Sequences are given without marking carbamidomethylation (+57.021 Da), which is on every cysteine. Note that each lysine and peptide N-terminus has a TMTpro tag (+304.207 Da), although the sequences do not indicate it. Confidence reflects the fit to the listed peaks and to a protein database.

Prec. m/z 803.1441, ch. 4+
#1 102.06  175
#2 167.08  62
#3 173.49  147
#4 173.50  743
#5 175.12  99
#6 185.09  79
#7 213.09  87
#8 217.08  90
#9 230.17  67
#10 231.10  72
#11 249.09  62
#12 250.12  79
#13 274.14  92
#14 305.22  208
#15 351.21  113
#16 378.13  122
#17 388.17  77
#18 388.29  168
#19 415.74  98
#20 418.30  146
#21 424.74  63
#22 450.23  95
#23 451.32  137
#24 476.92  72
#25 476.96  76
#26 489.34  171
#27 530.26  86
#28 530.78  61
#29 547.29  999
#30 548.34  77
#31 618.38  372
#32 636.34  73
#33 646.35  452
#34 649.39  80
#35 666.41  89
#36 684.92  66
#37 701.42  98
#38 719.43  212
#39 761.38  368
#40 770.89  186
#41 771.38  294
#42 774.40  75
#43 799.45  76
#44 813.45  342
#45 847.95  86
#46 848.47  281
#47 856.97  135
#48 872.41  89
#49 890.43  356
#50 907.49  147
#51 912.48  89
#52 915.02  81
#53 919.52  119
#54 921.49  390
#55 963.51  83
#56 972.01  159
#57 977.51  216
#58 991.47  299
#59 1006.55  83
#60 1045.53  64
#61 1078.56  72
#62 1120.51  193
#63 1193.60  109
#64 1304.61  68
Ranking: {"LAETEETDKSETM(ox)ETEDVPTSSR": "99%"}
Precursor error: +1.5 ppm
Bond coverage: 20 of 22
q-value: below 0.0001
Source protein: Transferrin receptor protein 1 (Tfrc, Q62351)
Species: Mus musculus
Measured neutral mass: 3208.547 Da
Explained peaks: immonium E = 102.06, y(1) = 175.12, internal ET-H2O = 213.09, internal TD = 217.08, internal ET = 231.10, internal TM(ox) = 249.09, y(5)(2+) = 274.14, intact tag = 305.22, internal ETM(ox) = 378.13, b(1) = 418.30, y(4) = 450.23, b(2) = 489.34, y(5)-NH3 = 530.26, y(5) = 547.29, internal DK = 548.34, b(3) = 618.38, y(6) = 646.35, internal TDK = 649.39, b(4)-H2O = 701.42, b(4) = 719.43, y(7) = 761.38, b(9)(2+) = 813.45, b(10)-H2O(2+) = 847.95, b(5) = 848.47, b(10)(2+) = 856.97, y(8)-H2O = 872.41, y(8) = 890.43, b(11)-H2O(2+) = 912.48, b(11)(2+) = 921.49, b(12)(2+) = 972.01, b(6) = 977.51, y(9) = 991.47, b(13)(2+) = 1045.53, b(7) = 1078.56, y(10) = 1120.51, b(8) = 1193.60, y(12)-CH4SO = 1304.61

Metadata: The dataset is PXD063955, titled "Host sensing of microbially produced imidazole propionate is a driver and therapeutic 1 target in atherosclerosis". Biological source: Mus musculus. The study tests whether the microbial metabolite imidazole propionate (ImP) drives atherosclerosis through the imidazoline-1 receptor in myeloid cells. Mouse bone marrow-derived macrophages and embryonic fibroblasts were treated in vitro with or without ImP (10 µM), with or without the receptor antagonist AGN192403, for 3 h, then analysed by proteomics and phosphoproteomics. Digest: trypsin. The instrument was Orbitrap Fusion, and the fragmentation method was HCD.